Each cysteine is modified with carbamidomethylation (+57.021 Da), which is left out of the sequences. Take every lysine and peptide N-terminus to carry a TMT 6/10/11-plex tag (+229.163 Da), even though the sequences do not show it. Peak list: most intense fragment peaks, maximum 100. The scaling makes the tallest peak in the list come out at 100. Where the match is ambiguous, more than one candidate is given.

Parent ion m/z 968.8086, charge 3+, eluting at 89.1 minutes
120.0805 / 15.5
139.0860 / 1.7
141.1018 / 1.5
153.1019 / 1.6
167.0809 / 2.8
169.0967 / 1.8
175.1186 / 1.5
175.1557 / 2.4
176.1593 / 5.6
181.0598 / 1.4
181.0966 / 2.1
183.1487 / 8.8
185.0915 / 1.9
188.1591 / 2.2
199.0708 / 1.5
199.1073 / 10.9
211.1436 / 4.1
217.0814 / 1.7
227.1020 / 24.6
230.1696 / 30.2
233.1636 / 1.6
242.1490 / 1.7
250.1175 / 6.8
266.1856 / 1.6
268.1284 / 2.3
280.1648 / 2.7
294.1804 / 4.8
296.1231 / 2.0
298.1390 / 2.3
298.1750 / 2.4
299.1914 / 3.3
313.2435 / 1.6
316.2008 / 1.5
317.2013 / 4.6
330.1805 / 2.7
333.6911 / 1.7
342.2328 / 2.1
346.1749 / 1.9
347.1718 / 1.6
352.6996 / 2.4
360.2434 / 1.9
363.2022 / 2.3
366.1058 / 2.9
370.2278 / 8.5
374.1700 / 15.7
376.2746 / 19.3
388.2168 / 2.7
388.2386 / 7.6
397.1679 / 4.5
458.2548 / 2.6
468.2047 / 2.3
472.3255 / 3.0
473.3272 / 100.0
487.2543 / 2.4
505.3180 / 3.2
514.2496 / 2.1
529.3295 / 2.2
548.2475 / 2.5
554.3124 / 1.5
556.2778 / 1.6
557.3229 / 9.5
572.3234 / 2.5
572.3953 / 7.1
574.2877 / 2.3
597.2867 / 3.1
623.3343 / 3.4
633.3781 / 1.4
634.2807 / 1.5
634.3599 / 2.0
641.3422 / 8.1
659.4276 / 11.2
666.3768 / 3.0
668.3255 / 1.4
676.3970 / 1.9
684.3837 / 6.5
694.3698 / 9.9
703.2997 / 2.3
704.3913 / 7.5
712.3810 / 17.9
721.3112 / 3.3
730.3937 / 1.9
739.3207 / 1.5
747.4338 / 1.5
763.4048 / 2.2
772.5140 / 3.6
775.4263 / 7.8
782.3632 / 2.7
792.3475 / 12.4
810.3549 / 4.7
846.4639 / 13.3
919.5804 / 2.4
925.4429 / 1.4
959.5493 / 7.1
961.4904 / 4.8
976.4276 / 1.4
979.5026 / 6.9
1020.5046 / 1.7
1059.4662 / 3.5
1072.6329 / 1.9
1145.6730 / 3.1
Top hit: SAPSS(+79.97)APST(+79.97)PLSTDAPEFLSVPK, 0.15; alternatively SAPSS(+79.97)APSTPLS(+79.97)TDAPEFLSVPK, 0.10; alternatively SAPSS(+79.97)APS(+79.97)TPLSTDAPEFLSVPK, 0.10; alternatively SAPS(+79.97)SAPST(+79.97)PLSTDAPEFLSVPK, 0.10; alternatively something unlisted, 0.55
The peaks do not settle the modification site.
Marked peaks under the best match:
m/z 376.2746: y1+
m/z 473.3272: y2+
m/z 572.3953: y3+
m/z 659.4276: y4+
m/z 772.5140: y5+
m/z 919.5804: y6+
m/z 1145.6730: y8+
m/z 666.3768: y10++
m/z 317.2013: b1+
m/z 388.2386: b2+
m/z 572.3234: b4+
m/z 739.3207: b5+
m/z 810.3549: b6+
m/z 370.2278: b2-H2O+
m/z 554.3124: b4-H2O+
m/z 641.3422: b5-H3PO4+
m/z 721.3112: b5-H2O+
m/z 712.3810: b6-H3PO4+
m/z 792.3475: b6-H2O+
m/z 976.4276: b8-H2O+
m/z 360.2434: a2+
m/z 782.3632: a6+
m/z 141.1018: int(AP-CO)
m/z 167.0809: int(PS-H2O)
m/z 169.0967: int(AP)
m/z 183.1487: int(PL-CO)
m/z 185.0915: int(PS)
m/z 199.0708: int(TD-H2O)
m/z 199.1073: int(PE-CO)
m/z 211.1436: int(PL)
m/z 217.0814: int(TD)
m/z 227.1020: int(PE)
m/z 280.1648: int(PLS-H2O)
m/z 298.1390: int(APE)
m/z 298.1750: int(PLS)
m/z 366.1058: int(PST(+79.97))
m/z 374.1700: int(PEF)
m/z 487.2543: int(PEFL)
m/z 514.2496: int(PLSTD)
m/z 574.2877: int(PEFLS)
m/z 120.0805: imm(F)
m/z 230.1696: intact tag

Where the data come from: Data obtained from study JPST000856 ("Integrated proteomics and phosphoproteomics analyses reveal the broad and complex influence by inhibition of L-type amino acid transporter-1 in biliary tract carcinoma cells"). This sample is of Homo sapiens origin. The digest was prepared with trypsin. Instrument for these spectra: Q Exactive.